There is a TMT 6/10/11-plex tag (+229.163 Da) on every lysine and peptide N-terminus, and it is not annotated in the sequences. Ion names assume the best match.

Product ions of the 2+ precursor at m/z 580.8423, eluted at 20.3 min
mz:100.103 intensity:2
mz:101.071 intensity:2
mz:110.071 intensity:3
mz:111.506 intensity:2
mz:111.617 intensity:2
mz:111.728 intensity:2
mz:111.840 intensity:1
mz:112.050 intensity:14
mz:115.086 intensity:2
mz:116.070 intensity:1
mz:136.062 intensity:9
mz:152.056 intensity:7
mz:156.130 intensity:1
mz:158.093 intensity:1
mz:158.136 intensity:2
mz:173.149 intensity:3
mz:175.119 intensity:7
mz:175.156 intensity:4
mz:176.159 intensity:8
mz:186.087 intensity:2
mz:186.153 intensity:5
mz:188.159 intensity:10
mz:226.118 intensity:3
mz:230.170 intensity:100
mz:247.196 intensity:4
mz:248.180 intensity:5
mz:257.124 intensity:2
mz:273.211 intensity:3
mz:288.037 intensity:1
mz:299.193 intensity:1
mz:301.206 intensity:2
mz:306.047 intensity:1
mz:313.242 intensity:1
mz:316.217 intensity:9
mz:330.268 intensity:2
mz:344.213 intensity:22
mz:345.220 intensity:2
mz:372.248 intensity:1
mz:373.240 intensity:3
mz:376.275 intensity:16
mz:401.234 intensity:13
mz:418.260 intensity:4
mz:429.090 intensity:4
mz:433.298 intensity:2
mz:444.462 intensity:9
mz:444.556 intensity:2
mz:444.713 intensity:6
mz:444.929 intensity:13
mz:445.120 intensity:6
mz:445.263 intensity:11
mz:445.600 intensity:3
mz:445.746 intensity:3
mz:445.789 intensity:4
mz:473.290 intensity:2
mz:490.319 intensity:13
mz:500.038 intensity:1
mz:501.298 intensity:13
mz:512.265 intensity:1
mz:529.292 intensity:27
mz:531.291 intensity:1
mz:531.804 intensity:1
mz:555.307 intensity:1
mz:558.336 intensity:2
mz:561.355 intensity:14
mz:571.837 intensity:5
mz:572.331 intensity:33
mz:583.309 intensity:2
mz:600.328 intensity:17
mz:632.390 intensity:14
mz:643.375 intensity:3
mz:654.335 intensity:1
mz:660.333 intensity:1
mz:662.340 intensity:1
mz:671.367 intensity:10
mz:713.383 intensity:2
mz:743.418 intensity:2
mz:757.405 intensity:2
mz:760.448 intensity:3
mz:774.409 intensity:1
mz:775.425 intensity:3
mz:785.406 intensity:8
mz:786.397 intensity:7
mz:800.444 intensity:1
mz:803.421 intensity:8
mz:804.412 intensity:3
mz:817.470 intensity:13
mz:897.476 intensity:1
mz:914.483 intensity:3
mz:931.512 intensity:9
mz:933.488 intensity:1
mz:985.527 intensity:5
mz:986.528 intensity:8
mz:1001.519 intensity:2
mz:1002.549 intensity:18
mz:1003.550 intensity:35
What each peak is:
y1: 376.275
y2: 490.319
y3: 561.355
y4: 632.390
y5: 760.448
y6: 817.470
b1: 344.213
b2: 401.234
b3: 529.292
b4: 600.328
b5: 671.367
b6: 785.406
y2-NH3: 473.290
y5-NH3: 743.418
y6-NH3: 800.444
b3-NH3: 512.265
b4-NH3: 583.309
b5-NH3: 654.335
a1: 316.217
a2: 373.240
a3: 501.298
a5: 643.375
p-H2O^2: 571.837
p-NH3^2: 572.331
int. GQA: 257.124
imm. Q: 101.071
whole tag: 230.170
Suggested sequence: NGQAANK
Match probability: 90%
Elemental formula: C43[13C]8H87N13[15N]2O15 | Share of listed intensity explained: 54% | Bonds covered: 6 of 6 | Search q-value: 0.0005 | Precursor neutral mass: 1159.670 Da | Residues whose order the peaks leave open: none

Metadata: enzyme=trypsin. Fragmentation: HCD.